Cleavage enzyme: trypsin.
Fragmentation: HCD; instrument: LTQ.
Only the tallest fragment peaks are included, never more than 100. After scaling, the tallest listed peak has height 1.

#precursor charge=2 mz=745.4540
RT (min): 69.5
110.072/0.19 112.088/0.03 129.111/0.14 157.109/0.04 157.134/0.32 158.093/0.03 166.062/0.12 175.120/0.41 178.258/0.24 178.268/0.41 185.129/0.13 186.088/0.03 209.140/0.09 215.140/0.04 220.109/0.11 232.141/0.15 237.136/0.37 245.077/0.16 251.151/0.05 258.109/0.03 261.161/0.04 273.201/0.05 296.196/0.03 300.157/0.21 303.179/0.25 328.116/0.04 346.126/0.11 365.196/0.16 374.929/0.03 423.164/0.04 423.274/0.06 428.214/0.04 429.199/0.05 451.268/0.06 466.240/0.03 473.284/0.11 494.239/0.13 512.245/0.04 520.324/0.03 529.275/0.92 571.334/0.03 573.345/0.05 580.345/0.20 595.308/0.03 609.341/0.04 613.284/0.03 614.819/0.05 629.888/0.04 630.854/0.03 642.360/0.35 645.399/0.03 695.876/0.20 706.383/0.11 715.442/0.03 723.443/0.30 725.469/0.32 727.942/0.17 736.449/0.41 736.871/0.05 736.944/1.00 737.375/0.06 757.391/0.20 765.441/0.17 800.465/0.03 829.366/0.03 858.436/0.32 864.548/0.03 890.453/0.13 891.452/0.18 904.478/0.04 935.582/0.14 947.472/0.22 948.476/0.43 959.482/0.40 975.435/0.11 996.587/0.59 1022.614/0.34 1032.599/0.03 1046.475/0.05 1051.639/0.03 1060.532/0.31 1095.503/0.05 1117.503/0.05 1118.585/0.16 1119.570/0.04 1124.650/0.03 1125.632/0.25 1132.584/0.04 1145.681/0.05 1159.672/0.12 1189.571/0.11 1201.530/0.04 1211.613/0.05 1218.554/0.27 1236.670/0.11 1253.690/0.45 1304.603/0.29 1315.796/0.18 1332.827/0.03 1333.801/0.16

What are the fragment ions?
175.120 is y1 +R, 232.141 is y2 +G, 725.469 is y7, 520.324 is y10++ +SAR, 645.399 is y12++ +IH, 451.268 is b4, 609.341 is b6 +SA, 765.441 is b7 +R, 1032.599 is b10 +PGL, 1145.681 is b11 +I, 573.345 is b11++, 629.888 is b12++ +I, 1315.796 is b13 +G, 157.109 is y1-H2O, 158.093 is y1-NH3, 864.548 is y8-NH3, 935.582 is y9-NH3, 1022.614 is y10-NH3, 1159.672 is y11-NH3, 580.345 is y11-NH3++, 296.196 is b3-H2O, 423.274 is a4, 736.449 is prec-H2O++, 736.944 is prec-NH3++, 110.072 is Imm-H, 112.088 is Imm-R-NH3

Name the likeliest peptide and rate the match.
{"VTIHSARPGLIIGR": "99%"}

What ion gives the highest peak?
That's prec-NH3++ at m/z 736.944, in other words the whole peptide after loss of ammonia.